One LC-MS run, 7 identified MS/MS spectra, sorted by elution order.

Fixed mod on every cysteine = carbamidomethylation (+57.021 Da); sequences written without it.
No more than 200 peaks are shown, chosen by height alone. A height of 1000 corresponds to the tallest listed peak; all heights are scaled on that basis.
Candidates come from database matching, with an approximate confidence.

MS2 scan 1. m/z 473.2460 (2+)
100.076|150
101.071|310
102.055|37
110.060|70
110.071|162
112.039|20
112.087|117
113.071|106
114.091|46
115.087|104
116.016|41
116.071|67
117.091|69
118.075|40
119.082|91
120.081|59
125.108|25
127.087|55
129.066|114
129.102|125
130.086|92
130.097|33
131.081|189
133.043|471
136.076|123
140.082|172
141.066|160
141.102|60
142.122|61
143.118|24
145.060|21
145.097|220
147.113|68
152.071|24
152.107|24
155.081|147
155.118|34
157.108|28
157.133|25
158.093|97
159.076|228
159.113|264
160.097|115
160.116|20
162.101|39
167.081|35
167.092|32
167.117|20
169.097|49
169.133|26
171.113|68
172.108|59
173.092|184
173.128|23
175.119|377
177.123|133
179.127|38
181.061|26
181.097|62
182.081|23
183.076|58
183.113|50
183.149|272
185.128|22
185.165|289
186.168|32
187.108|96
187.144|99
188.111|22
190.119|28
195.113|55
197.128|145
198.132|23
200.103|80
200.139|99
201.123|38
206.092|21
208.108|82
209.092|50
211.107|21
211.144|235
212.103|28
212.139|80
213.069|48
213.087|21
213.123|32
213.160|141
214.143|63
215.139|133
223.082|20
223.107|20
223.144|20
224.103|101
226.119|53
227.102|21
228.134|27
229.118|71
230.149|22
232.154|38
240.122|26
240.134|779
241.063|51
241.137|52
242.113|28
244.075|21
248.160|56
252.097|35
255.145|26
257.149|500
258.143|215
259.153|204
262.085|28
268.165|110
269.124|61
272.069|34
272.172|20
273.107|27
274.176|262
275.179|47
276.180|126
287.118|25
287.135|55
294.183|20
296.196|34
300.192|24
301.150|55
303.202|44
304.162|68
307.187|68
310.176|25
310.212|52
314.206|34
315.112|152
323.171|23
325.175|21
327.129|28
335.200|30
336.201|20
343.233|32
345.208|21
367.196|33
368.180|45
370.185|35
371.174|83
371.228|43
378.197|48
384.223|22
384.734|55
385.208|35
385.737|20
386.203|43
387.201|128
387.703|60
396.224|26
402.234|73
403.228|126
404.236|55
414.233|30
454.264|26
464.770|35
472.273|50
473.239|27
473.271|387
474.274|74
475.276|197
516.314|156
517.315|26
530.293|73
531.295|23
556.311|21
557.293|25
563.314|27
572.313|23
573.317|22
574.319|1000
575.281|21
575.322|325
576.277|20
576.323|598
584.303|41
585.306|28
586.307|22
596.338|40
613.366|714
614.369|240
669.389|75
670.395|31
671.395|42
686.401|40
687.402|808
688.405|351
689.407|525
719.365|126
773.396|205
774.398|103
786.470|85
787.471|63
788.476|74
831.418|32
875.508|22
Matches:
- ATCPLVER - 0.99
Elemental formula: C39H68N12O13S; Mass error: +2.6 ppm; Matched intensity: 20%; Bonds covered: 6 of 7
Identified fragments: 102.055 = imm. E, 112.087 = imm. R-17, 133.043 = imm. C(cam), 145.097 = a2, 155.081 = b2-18, 157.108 = y1-18, 158.093 = y1-17, 173.092 = b2, 175.119 = y1, 287.135 = y2-17, 304.162 = y2, 307.187 = y5^2+, 315.112 = b3-18, 378.197 = y6-18^2+, 386.203 = y3-17, 387.201 = y6^2+, 387.703 = y6^2+ iso1, 403.228 = y3, 516.314 = y4, 517.315 = y4 iso1, 596.338 = y5-17, 613.366 = y5, 614.369 = y5 iso1, 773.396 = y6, 774.398 = y6 iso1

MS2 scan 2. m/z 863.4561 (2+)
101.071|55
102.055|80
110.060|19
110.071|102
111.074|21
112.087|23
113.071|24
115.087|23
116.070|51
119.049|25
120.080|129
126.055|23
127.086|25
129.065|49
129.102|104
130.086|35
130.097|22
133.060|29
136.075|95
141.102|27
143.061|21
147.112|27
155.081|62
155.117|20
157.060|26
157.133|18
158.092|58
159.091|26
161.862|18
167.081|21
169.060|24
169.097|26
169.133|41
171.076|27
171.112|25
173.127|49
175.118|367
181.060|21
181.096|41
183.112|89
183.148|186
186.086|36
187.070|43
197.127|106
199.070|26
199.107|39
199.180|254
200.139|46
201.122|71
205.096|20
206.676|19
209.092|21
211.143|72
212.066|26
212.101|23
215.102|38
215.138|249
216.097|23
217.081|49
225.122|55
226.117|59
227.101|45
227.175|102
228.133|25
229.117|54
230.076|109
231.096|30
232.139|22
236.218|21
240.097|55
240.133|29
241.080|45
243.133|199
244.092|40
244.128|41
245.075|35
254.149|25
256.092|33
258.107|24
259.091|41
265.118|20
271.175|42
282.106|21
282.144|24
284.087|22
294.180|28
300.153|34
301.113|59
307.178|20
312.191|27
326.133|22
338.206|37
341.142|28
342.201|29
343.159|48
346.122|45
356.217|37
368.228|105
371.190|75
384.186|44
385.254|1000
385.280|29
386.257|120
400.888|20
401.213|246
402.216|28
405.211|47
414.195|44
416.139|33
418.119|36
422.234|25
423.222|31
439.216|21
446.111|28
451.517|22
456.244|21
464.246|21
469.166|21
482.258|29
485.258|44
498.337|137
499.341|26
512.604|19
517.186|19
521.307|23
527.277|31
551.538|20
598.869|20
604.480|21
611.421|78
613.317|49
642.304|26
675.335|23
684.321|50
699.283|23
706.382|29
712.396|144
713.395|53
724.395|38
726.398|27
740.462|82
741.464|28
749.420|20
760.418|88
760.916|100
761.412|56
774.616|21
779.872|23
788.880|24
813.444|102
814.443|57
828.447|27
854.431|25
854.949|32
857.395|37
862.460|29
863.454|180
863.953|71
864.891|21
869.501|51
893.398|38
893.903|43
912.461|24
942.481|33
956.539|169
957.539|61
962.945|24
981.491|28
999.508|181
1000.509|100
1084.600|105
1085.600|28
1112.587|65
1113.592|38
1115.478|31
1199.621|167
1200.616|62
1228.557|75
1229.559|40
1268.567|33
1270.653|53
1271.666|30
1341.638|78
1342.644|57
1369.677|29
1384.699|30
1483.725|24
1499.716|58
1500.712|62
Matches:
- ILDNADQSEELIPIR - 0.99
Elemental formula: C74H124N20O27; Mass error: +1.8 ppm; Matched intensity: 42%; Bonds covered: 12 of 14
Identified fragments: 101.071 = imm. Q, 102.055 = imm. E, 112.087 = imm. R-17, 158.092 = y1-17, 175.118 = y1, 199.180 = a2, 227.175 = b2, 271.175 = y2-17, 301.113 = internal-DNA, 338.206 = internal-ELI-18, 342.201 = b3, 343.159 = internal-LDN, 346.122 = internal-SEE, 356.217 = internal-ELI, 368.228 = y3-17, 385.254 = y3, 386.257 = y3 iso1, 414.195 = internal-LDNA, 416.139 = internal-DNAD, 439.216 = b4-17, 456.244 = b4, 485.258 = internal-EELI, 498.337 = y4, 499.341 = y4 iso1, 527.277 = b5, 611.421 = y5, 642.304 = b6, 740.462 = y6, 741.464 = y6 iso1, 857.395 = b8, 863.454 = prec^2+, 863.953 = prec^2+ iso1, 869.501 = y7, 956.539 = y8, 957.539 = y8 iso1, 1084.600 = y9, 1085.600 = y9 iso1, 1115.478 = b10, 1199.621 = y10, 1200.616 = y10 iso1, 1228.557 = b11, 1229.559 = b11 iso1, 1270.653 = y11, 1271.666 = y11 iso1, 1341.638 = b12, 1342.644 = b12 iso1, 1384.699 = y12, 1499.716 = y13, 1500.712 = y13 iso1

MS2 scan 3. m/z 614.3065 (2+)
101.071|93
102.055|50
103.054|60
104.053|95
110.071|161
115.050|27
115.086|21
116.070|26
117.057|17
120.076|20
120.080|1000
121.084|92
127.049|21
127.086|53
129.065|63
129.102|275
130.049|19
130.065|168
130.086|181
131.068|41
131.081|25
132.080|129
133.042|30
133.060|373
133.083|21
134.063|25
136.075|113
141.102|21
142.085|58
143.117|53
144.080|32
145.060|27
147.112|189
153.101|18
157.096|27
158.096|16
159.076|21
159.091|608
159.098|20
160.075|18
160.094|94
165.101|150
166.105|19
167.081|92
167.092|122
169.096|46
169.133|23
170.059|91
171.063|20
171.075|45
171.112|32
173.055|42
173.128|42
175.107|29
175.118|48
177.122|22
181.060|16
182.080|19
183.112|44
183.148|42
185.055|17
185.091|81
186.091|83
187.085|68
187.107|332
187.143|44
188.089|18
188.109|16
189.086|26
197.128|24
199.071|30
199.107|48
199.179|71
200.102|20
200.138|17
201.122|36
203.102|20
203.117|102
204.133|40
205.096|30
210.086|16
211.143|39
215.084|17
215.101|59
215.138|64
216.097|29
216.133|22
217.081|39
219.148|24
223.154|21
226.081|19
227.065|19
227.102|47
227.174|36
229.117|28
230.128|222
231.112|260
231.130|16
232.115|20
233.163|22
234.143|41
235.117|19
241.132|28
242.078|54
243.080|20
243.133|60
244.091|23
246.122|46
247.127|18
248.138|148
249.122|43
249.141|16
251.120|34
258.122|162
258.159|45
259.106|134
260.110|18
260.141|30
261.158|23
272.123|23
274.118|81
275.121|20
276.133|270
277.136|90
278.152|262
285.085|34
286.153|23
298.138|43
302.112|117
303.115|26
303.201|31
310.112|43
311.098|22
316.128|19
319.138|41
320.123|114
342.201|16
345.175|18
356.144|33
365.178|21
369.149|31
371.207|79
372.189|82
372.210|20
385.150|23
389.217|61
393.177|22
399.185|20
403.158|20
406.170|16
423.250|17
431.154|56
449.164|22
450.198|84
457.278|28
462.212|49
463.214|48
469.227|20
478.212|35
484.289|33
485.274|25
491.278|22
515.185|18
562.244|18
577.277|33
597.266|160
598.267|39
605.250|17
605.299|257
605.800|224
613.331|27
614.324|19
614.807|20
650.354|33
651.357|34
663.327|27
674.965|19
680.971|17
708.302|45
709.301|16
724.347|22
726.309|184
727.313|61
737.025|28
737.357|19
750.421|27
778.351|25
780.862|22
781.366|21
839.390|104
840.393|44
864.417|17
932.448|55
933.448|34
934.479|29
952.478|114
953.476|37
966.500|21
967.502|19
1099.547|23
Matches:
- QFLIEFGDMK - 0.99
Elemental formula: C57H86N12O16S; Mass error: -1.7 ppm; Matched intensity: 40%; Bonds covered: 9 of 9
Identified fragments: 101.071 = a1, 102.055 = imm. E, 104.053 = imm. M, 120.080 = imm. F, 121.084 = imm. F iso1, 129.102 = y1-18, 130.086 = y1-17, 147.112 = y1, 248.138 = a2, 249.141 = a2 iso1, 258.122 = b2-18, 259.106 = b2-17, 260.110 = b2-17 iso1, 260.141 = y2-18, 276.133 = b2, 277.136 = b2 iso1, 278.152 = y2, 320.123 = internal-FGD, 371.207 = b3-18, 372.189 = b3-17, 372.210 = b3-18 iso1, 389.217 = b3, 393.177 = y3, 449.164 = internal-EFGD, 450.198 = y4, 484.289 = b4-18, 485.274 = b4-17, 597.266 = y5, 598.267 = y5 iso1, 605.299 = prec-18^2+, 605.800 = prec-18^2+ iso1, 708.302 = y6-18, 709.301 = y6-18 iso1, 726.309 = y6, 727.313 = y6 iso1, 839.390 = y7, 840.393 = y7 iso1, 932.448 = b8-18, 933.448 = b8-18 iso1, 952.478 = y8, 953.476 = y8 iso1, 1099.547 = y9

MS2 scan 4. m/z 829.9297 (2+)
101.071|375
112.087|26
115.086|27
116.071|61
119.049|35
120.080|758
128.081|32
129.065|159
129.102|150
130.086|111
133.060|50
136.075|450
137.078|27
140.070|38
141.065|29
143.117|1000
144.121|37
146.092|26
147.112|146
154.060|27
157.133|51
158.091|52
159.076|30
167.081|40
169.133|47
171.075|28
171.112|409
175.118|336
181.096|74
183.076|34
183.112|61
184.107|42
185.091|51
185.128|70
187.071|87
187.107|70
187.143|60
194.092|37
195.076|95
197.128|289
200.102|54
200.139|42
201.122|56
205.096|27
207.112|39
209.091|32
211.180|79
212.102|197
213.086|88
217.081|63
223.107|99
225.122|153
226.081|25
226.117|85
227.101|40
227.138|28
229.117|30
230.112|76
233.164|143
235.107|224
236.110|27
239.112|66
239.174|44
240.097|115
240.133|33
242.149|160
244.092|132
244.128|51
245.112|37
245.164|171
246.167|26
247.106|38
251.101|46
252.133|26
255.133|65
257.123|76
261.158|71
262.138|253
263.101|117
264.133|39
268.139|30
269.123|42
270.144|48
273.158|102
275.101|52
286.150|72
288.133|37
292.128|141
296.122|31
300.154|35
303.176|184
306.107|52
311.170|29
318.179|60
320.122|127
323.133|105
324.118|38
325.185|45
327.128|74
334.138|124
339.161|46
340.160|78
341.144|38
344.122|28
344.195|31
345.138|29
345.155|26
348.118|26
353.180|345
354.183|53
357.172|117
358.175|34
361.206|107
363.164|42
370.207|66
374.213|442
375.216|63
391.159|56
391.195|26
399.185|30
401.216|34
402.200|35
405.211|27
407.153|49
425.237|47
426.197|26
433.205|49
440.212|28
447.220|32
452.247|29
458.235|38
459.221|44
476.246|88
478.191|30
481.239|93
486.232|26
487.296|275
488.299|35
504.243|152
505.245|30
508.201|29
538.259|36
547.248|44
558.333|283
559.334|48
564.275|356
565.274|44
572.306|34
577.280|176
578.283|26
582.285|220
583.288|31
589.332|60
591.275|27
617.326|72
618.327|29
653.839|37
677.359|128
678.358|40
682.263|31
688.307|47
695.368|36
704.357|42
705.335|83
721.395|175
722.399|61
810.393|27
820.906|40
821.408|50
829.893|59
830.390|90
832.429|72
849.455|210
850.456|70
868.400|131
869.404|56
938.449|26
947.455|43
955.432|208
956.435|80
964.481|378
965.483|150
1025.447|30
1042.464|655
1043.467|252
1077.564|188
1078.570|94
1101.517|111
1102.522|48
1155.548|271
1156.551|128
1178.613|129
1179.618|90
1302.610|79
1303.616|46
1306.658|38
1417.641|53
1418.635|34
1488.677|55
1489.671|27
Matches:
- [Gln->pyro-Glu]-QLQQTLDQYALAQR - 0.99
Elemental formula: C72H115N21O24; Mass error: +1.5 ppm; Matched intensity: 36%; Bonds covered: 12 of 13
Identified fragments: 101.071 = imm. Q, 112.087 = imm. R-17, 136.075 = imm. Y, 137.078 = imm. Y iso1, 158.091 = y1-17, 175.118 = y1, 197.128 = a2, 207.112 = b2-18, 225.122 = b2, 286.150 = y2-17, 303.176 = y2, 325.185 = a3, 353.180 = b3, 354.183 = b3 iso1, 363.164 = internal-QYA, 370.207 = internal-LQQ, 374.213 = y3, 375.216 = y3 iso1, 407.153 = internal-DQY, 476.246 = internal-QYAL, 478.191 = internal-DQYA, 481.239 = b4, 487.296 = y4, 488.299 = y4 iso1, 558.333 = y5, 559.334 = y5 iso1, 564.275 = b5-18, 565.274 = b5-18 iso1, 582.285 = b5, 583.288 = b5 iso1, 653.839 = y11^2+, 677.359 = b6-18, 678.358 = b6-18 iso1, 695.368 = b6, 721.395 = y6, 722.399 = y6 iso1, 810.393 = b7, 821.408 = prec-17^2+, 832.429 = y7-17, 849.455 = y7, 850.456 = y7 iso1, 938.449 = b8, 947.455 = y8-17, 964.481 = y8, 965.483 = y8 iso1, 1077.564 = y9, 1078.570 = y9 iso1, 1101.517 = b9, 1102.522 = b9 iso1, 1178.613 = y10, 1179.618 = y10 iso1, 1306.658 = y11

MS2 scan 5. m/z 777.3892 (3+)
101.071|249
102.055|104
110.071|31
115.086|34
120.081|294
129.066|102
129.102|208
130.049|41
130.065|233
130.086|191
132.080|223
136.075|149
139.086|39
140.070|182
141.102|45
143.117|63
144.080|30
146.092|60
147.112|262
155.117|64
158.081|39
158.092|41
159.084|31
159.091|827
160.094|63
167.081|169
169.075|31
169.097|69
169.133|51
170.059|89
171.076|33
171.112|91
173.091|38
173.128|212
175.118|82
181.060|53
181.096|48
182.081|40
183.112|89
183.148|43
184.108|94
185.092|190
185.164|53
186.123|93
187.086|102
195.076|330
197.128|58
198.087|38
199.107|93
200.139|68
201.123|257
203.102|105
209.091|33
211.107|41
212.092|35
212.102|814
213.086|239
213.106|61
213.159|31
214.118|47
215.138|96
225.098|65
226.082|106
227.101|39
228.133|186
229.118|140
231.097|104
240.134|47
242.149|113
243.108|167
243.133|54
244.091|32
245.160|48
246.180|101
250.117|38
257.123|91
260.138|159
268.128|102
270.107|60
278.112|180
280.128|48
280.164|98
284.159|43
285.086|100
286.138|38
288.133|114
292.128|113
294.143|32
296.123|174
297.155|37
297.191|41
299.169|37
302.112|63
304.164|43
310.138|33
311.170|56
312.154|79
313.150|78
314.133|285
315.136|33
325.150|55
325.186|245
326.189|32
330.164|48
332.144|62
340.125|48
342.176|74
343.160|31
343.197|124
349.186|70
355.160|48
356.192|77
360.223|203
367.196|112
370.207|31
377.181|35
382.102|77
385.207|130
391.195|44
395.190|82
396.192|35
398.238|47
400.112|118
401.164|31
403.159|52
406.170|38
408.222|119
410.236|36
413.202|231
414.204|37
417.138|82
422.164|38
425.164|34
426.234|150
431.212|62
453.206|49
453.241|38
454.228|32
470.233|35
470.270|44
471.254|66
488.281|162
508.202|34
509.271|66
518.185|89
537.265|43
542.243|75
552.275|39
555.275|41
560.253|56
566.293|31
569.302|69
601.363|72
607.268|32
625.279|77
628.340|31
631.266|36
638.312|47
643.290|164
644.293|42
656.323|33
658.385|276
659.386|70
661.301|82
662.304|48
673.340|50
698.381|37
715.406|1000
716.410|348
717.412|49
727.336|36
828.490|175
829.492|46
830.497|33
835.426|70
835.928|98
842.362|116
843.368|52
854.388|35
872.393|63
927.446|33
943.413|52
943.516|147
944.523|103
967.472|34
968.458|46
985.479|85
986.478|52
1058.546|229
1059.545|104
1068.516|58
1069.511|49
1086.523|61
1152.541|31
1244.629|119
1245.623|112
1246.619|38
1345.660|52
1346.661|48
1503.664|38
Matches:
- ETTVETPNITWDDIGGLQNVK - 0.99
Elemental formula: C101H160N26O37; Mass error: +0.9 ppm; Matched intensity: 48%; Bonds covered: 18 of 20
Identified fragments: 101.071 = imm. Q, 102.055 = a1, 129.102 = y1-18, 130.086 = y1-17, 147.112 = y1, 159.091 = imm. W, 160.094 = imm. W iso1, 203.102 = a2, 213.086 = b2-18, 228.133 = internal-IGG, 231.097 = b2, 246.180 = y2, 286.138 = internal-DIG, 299.169 = internal-GLQ, 312.154 = internal-TVE-18, 313.150 = internal-TPN, 314.133 = b3-18, 315.136 = b3-18 iso1, 325.186 = internal-PNI, 326.189 = internal-PNI iso1, 330.164 = internal-TVE, 332.144 = b3, 342.176 = internal-QNV, 343.160 = internal-DIGG, 343.197 = y3-17, 356.192 = internal-LQN, 360.223 = y3, 401.164 = internal-DDIG, 403.159 = internal-TWD, 413.202 = b4-18, 414.204 = b4-18 iso1, 417.138 = internal-WDD, 426.234 = internal-TPNI, 431.212 = b4, 470.270 = y4-18, 471.254 = y4-17, 488.281 = y4, 518.185 = internal-TWDD, 542.243 = b5-18, 560.253 = b5, 601.363 = y5, 643.290 = b6-18, 644.293 = b6-18 iso1, 658.385 = y6, 659.386 = y6 iso1, 661.301 = b6, 662.304 = b6 iso1, 673.340 = y12^2+, 698.381 = y7-17, 715.406 = y7, 716.410 = y7 iso1, 717.412 = y7 iso2, 727.336 = internal-PNITWD, 828.490 = y8, 829.492 = y8 iso1, 830.497 = y8 iso2, 835.426 = y15^2+, 835.928 = y15^2+ iso1, 854.388 = b8-18, 872.393 = b8, 943.516 = y9, 944.523 = y9 iso1, 967.472 = b9-18, 968.458 = b9-17, 985.479 = b9, 986.478 = b9 iso1, 1058.546 = y10, 1059.545 = y10 iso1, 1068.516 = b10-18, 1069.511 = b10-18 iso1, 1086.523 = b10, 1244.629 = y11, 1245.623 = y11 iso1, 1246.619 = y11 iso2, 1345.660 = y12, 1346.661 = y12 iso1

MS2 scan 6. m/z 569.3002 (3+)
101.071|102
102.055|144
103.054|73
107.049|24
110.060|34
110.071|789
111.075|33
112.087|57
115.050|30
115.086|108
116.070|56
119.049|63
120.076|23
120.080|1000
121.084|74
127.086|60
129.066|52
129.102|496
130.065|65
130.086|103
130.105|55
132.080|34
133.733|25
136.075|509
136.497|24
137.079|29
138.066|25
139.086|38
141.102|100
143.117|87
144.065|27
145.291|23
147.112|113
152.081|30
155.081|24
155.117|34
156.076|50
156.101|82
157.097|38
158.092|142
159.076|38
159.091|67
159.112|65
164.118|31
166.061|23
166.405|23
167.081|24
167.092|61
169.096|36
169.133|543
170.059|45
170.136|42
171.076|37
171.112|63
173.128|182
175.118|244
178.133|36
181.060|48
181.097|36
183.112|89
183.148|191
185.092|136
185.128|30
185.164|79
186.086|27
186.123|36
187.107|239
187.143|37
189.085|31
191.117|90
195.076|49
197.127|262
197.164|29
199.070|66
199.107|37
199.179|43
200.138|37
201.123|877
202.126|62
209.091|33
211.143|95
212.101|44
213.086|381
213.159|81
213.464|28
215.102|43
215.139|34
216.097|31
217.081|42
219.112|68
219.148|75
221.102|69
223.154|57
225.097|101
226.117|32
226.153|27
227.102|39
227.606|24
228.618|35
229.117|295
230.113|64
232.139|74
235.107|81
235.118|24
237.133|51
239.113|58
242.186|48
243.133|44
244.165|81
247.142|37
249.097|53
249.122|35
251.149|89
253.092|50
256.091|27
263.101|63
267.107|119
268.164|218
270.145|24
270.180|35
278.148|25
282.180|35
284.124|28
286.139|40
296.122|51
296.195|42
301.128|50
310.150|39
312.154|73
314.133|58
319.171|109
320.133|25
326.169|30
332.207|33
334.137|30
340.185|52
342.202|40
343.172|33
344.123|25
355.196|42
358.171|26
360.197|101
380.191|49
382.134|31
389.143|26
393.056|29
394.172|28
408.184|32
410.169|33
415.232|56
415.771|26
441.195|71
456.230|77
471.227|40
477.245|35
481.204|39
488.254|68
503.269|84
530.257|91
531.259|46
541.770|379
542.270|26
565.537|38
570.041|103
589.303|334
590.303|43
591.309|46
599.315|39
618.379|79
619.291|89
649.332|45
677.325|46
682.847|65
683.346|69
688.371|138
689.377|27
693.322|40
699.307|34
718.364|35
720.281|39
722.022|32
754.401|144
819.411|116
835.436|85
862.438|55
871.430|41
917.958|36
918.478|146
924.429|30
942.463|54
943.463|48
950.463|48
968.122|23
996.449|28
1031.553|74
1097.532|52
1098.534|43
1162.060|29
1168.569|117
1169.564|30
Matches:
- DIIPVAFDFVTQQGR - 0.99
Elemental formula: C78H120N20O23; Mass error: -2.8 ppm; Matched intensity: 29%; Bonds covered: 12 of 14
Identified fragments: 101.071 = imm. Q, 112.087 = imm. R-17, 120.080 = imm. F, 121.084 = imm. F iso1, 158.092 = y1-17, 175.118 = y1, 201.123 = a2, 202.126 = a2 iso1, 229.117 = b2, 232.139 = y2, 268.164 = internal-PVA, 334.137 = internal-AFD, 342.202 = b3, 343.172 = y3-17, 358.171 = internal-TQQ, 360.197 = y3, 410.169 = internal-FDF, 415.232 = internal-PVAF, 471.227 = y4-17, 481.204 = internal-AFDF, 488.254 = y4, 530.257 = internal-PVAFD, 531.259 = internal-PVAFD iso1, 589.303 = y5, 590.303 = y5 iso1, 677.325 = internal-PVAFDF, 682.847 = y12^2+, 683.346 = y12^2+ iso1, 688.371 = y6, 689.377 = y6 iso1, 835.436 = y7, 950.463 = y8, 1097.532 = y9, 1098.534 = y9 iso1, 1168.569 = y10, 1169.564 = y10 iso1
Looks chimeric with: IPDVESEPIEHLVTVYHSGR (4+), giving 211.143 = b2, 319.171 = y3, 326.169 = b3, 456.230 = y4, 619.291 = y5, 718.364 = y6, 819.411 = y7, 918.478 = y8, 1031.553 = y9

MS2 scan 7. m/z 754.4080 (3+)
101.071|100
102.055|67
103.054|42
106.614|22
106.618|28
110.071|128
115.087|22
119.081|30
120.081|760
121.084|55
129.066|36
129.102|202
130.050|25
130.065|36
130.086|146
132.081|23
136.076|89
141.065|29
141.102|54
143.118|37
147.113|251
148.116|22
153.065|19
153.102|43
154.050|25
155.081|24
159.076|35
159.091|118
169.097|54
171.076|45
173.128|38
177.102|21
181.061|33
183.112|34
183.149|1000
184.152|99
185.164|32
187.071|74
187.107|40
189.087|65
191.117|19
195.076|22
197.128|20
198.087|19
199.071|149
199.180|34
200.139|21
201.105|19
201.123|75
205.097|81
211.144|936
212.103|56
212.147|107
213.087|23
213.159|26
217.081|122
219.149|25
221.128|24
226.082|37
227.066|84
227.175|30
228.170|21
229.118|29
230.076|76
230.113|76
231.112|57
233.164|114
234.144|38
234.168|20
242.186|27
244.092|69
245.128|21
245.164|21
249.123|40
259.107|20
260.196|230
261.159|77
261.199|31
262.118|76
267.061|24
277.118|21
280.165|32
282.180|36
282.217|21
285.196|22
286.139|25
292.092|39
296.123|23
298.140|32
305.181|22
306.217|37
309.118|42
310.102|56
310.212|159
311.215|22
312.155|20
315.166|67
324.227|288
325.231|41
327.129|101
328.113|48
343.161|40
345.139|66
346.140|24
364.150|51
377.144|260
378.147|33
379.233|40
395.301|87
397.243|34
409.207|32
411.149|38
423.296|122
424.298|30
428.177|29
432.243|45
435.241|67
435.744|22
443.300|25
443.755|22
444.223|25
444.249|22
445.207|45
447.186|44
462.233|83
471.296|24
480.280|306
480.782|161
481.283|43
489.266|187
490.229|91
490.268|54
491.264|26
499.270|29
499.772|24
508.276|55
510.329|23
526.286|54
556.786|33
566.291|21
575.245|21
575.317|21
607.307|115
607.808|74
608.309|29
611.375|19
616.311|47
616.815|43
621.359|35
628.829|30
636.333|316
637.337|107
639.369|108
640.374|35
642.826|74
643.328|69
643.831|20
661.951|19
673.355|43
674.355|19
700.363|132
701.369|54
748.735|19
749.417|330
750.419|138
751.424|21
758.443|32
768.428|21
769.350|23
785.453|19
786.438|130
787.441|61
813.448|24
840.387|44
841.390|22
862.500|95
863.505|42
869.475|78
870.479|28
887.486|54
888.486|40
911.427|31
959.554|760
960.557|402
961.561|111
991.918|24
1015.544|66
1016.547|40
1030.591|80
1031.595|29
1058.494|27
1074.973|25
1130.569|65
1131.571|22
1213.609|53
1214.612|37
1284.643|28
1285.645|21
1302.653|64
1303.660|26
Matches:
- LPLVSEFTQDTAPIIFGGDIK - 0.98
Elemental formula: C105H165N23O32; Mass error: +1.4 ppm; Matched intensity: 76%; Bonds covered: 18 of 20
Identified fragments: 101.071 = imm. Q, 102.055 = imm. E, 120.081 = imm. F, 121.084 = imm. F iso1, 129.102 = y1-18, 130.086 = y1-17, 141.102 = internal-AP-28, 147.113 = y1, 148.116 = y1 iso1, 169.097 = internal-AP, 177.102 = internal-FG-28, 183.149 = a2, 184.152 = a2 iso1, 185.164 = internal-LV-28, 187.107 = internal-VS, 189.087 = internal-SE-28, 199.071 = internal-SE-18, 199.180 = internal-II-28, 201.123 = internal-DI-28, 205.097 = internal-FG, 211.144 = b2, 212.103 = internal-TQ-18, 212.147 = b2 iso1, 213.159 = internal-LV, 217.081 = internal-SE, 221.128 = internal-FT-28, 227.175 = internal-II, 229.118 = internal-DI, 230.076 = internal-GGD, 230.113 = internal-TQ, 231.112 = internal-FT-18, 233.164 = internal-IF-28, 234.168 = internal-IF-28 iso1, 242.186 = y2-18, 244.092 = internal-QD, 249.123 = internal-FT, 259.107 = internal-EF-18, 260.196 = y2, 261.159 = internal-IF, 261.199 = y2 iso1, 262.118 = internal-FGG, 277.118 = internal-EF, 282.180 = internal-API, 286.139 = internal-GDI, 306.217 = b3-18, 310.212 = internal-PLV, 311.215 = internal-PLV iso1, 324.227 = b3, 325.231 = b3 iso1, 327.129 = internal-TQD-18, 343.161 = internal-GGDI, 345.139 = internal-TQD, 346.140 = internal-SEF-18, 364.150 = internal-SEF, 377.144 = internal-FGGD, 378.147 = internal-FGGD iso1, 395.301 = a4, 397.243 = internal-PLVS, 423.296 = b4, 424.298 = b4 iso1, 432.243 = y4, 471.296 = internal-PIIF, 480.280 = y9^2+, 480.782 = y9^2+ iso1, 481.283 = y9^2+ iso2, 489.266 = y5, 490.268 = y5 iso1, 510.329 = b5, 526.286 = internal-PLVSE, 611.375 = a6, 621.359 = b6-18, 636.333 = y6, 637.337 = y6 iso1, 639.369 = b6, 640.374 = b6 iso1, 673.355 = internal-PLVSEF, 674.355 = internal-PLVSEF iso1, 748.735 = prec-17^3+, 749.417 = y7, 750.419 = y7 iso1, 751.424 = y7 iso2, 758.443 = a7, 768.428 = b7-18, 786.438 = b7, 787.441 = b7 iso1, 862.500 = y8, 863.505 = y8 iso1, 869.475 = b8-18, 870.479 = b8-18 iso1, 887.486 = b8, 888.486 = b8 iso1, 959.554 = y9, 960.557 = y9 iso1, 961.561 = y9 iso2, 1015.544 = b9, 1016.547 = b9 iso1, 1030.591 = y10, 1031.595 = y10 iso1, 1130.569 = b10, 1131.571 = b10 iso1, 1213.609 = b11-18, 1214.612 = b11-18 iso1, 1284.643 = b12-18, 1285.645 = b12-18 iso1, 1302.653 = b12, 1303.660 = b12 iso1

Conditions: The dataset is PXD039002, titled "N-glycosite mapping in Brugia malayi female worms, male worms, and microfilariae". Species: Brugia malayi. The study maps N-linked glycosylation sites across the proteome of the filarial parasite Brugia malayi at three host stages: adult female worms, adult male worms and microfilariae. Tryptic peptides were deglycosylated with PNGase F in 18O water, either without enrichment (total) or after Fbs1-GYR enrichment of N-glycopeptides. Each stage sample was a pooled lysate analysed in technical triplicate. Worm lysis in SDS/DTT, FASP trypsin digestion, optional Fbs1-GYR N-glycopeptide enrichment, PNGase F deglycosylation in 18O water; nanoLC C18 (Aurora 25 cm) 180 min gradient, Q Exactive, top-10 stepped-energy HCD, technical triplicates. Sample details: material: microfilariae; time: microfilariae; treatment: PNGase F deglycosylation in 18O water; extract: total tryptic peptides (no enrichment). The digest was prepared with trypsin. The spectra come from Q Exactive, and fragmentation was by HCD.